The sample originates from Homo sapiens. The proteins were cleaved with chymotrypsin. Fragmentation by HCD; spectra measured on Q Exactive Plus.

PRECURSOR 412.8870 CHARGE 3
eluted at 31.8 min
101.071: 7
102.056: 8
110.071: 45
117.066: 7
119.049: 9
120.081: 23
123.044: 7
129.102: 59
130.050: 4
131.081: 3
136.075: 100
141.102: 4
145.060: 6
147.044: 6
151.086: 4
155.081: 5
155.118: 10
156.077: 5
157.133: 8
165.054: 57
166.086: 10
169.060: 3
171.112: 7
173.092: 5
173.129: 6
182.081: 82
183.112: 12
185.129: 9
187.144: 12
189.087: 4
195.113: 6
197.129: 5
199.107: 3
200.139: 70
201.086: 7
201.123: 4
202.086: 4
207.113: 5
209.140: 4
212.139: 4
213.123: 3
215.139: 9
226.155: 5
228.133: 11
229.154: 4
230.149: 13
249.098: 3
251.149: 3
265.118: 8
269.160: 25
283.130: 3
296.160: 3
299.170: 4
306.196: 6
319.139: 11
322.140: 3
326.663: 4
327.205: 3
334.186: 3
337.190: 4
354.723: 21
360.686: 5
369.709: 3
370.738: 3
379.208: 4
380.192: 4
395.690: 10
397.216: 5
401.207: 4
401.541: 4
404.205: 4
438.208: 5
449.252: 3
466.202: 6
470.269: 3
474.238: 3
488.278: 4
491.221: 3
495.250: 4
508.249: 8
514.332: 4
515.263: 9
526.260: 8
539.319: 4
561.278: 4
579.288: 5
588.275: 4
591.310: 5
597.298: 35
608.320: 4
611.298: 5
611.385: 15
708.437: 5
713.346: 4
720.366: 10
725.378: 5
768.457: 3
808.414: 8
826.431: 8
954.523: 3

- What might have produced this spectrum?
  KTPKEAIEGTY
Certainty: very high

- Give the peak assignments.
  imm. E 102.056 | imm. Y 136.075 | y_1 182.081 | b_2-H2O 212.139 | b_2-NH3 213.123 | b_2 230.149 | y_2-H2O 265.118 | y_2 283.130 | y_3-H2O 322.140 | b_3 327.205 | b_8 2+ 449.252 | y_9-H2O 2+ 495.250 | internal-PKEAI 539.319 | b_7 768.457 | b_9 954.523